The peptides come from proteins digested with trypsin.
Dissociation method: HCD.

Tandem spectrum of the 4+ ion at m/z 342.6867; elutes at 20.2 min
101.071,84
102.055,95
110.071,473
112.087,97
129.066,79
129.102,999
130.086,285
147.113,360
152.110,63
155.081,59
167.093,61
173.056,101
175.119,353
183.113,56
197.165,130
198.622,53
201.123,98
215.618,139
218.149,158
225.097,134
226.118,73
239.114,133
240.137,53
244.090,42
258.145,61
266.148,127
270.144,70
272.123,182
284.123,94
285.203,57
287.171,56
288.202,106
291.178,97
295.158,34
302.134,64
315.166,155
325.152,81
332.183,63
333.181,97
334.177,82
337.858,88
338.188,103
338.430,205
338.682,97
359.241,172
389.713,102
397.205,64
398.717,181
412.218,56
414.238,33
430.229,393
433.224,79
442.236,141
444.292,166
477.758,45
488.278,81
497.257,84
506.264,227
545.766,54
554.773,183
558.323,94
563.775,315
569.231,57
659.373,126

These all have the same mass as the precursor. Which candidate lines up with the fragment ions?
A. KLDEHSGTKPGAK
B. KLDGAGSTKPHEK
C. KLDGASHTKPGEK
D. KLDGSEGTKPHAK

Answer: C (KLDGASHTKPGEK). Looking at matched b and y ions, we get 5 for A, 8 for B, 15 for C and 6 for D.

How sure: 99%
Peak assignments: 147.113 (y1), 333.181 (y3), 167.093 (y3 2+), 430.229 (y4), 215.618 (y4 2+), 558.323 (y5), 659.373 (y6), 398.717 (y7 2+), 266.148 (y7 3+), 442.236 (y8 2+), 295.158 (y8 3+), 477.758 (y9 2+), 506.264 (y10 2+), 563.775 (y11 2+), 414.238 (b4), 129.102 (y1-H2O), 130.086 (y1-NH3), 258.145 (y2-H2O), 315.166 (y3-H2O), 412.218 (y4-H2O), 389.713 (y7-H2O 2+), 433.224 (y8-H2O 2+), 497.257 (y10-H2O 2+), 554.773 (y11-H2O 2+), 397.205 (b4-NH3), 338.188 (prec-H2O 4+), 338.430 (prec-NH3 4+), 101.071 (int(GA-CO)), 129.066 (int(GA)), 155.081 (int(PG)), 173.056 (int(DG)), 225.097 (int(SH)), 239.114 (int(HT)), 244.090 (int(DGA)), 284.123 (int(PGE)), 102.055 (imm(E)), 110.071 (imm(H)), 338.682 (prec-NH3 4+ M+1)